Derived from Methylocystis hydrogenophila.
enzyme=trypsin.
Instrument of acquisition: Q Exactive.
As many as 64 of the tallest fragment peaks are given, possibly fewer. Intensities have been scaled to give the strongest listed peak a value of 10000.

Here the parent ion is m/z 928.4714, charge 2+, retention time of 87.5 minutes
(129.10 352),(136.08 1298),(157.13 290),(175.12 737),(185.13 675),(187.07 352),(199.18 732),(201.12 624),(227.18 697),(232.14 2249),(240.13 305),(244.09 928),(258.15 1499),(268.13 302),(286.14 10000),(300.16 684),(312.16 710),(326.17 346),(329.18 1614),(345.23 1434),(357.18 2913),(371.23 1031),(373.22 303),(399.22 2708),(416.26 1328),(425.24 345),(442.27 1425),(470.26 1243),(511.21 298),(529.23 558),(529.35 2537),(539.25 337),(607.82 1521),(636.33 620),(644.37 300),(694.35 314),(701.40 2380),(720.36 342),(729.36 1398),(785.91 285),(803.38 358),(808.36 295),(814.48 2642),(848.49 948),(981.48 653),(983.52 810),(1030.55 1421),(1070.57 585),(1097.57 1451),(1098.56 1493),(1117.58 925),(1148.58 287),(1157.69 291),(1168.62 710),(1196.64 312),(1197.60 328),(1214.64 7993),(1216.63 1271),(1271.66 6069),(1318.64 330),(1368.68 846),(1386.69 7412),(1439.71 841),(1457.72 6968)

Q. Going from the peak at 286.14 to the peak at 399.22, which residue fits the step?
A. The residue matching the gap of 113.08 is leucine or isoleucine (L/I), residue mass 113.08.

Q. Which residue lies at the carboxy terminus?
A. It is arginine (R).

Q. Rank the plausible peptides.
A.
1. GDIIADGPSTDLGDLALGR: 99%

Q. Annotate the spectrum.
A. {"y1": 175.12, "y2": 232.14, "y3": 345.23, "y4": 416.26, "y5": 529.35, "y6": 644.37, "y7": 701.40, "y8": 814.48, "y10": 1030.55, "y11": 1117.58, "y12": 1214.64, "y12^2+": 607.82, "y13": 1271.66, "y13^2+": 636.33, "y14": 1386.69, "y15": 1457.72, "y15^2+": 729.36, "y16^2+": 785.91, "b3": 286.14, "b4": 399.22, "b5": 470.26, "y12-17": 1197.60, "y14-18": 1368.68, "y15-18": 1439.71, "y15-18^2+": 720.36, "b3-18": 268.13, "a3": 258.15, "a4": 371.23, "a5": 442.27, "int(IA-28)": 157.13, "int(IA)": 185.13, "int(AD)": 187.07, "int(II-28)": 199.18, "int(II)": 227.18, "int(ADG)": 244.09, "int(IAD)": 300.16, "int(IADG)": 357.18}

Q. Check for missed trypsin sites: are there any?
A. No missed sites.

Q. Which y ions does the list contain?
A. y1, y2, y3, y4, y5, y6, y7, y8, y10, y11, y12, y13, y14, y15 and y16.